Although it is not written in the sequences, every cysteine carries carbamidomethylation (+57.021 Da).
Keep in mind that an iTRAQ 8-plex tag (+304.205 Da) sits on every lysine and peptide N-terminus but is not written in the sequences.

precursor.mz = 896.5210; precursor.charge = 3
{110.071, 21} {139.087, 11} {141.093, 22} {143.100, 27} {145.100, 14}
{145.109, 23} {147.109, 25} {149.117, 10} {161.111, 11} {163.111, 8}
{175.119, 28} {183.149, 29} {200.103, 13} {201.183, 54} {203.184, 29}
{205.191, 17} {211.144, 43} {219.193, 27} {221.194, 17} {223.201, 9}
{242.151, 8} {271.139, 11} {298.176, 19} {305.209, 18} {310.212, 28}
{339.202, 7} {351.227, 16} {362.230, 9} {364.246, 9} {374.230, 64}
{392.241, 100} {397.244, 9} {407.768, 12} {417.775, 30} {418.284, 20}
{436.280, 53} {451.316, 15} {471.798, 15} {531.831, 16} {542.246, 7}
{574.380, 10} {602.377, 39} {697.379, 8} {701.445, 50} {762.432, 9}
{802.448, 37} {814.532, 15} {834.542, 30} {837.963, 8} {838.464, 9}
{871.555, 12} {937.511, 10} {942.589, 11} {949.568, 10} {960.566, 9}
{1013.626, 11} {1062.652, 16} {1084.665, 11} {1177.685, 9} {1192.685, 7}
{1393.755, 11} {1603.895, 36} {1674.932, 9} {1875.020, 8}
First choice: SPLVIGAAAPLSEDIDNIKR [confident, 99%]
Formula: C105[13C]14H203N31[15N]2O36; Calculated mass: 2686.5479 Da; Explained intensity: 55%; Backbone bonds with an ion: 14 of 19; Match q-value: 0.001; Protein: Dihydroorotate dehydrogenase (MAE_38150, B0JPR3); Position in protein: 14-33; Neutral mass: 2686.541 Da; Order not fixed by the main ion series: P2-L3, P10-L11, S12-E13, N17-K19
Annotated peaks: 175.12 y1; 834.54 y4; 417.78 y4 2+; 949.57 y5; 1062.65 y6; 531.83 y6 2+; 1177.69 y7; 1393.76 y9; 697.38 y9 2+; 1603.90 y11; 802.45 y11 2+; 1674.93 y12; 837.96 y12 2+; 937.51 y15 2+; 392.24 b1; 602.38 b3; 701.45 b4; 814.53 b5; 871.56 b6; 942.59 b7; 1013.63 b8; 1084.67 b9; 364.25 a1; 574.38 a3; 183.15 internal-PL-CO; 200.10 internal-GAA; 211.14 internal-PL; 242.15 internal-IGA; 271.14 internal-GAAA; 298.18 internal-PLS; 310.21 internal-PLV; 542.25 internal-PLSED; 305.21 tag ion; 838.46 y12 2+ M+1

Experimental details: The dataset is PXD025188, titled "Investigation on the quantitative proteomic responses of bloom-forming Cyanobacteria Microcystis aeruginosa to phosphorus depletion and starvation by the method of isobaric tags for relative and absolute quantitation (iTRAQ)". The sample material stems from Microcystis aeruginosa. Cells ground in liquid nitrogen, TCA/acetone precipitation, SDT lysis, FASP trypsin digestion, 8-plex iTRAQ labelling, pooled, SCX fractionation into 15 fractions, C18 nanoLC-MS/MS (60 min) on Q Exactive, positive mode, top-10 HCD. Sample conditions: strain: FACHB-905; material: cells; medium: BG-11 with varied phosphorus; time: 7 days; mixed conditions: phosphorus 5.4 mg/L (2 replicates), 0.054 mg/L (3 replicates), 0 mg/L (3 replicates); fraction: SCX fraction 10. Protease for the digest: trypsin. These are HCD spectra acquired on Q Exactive HF.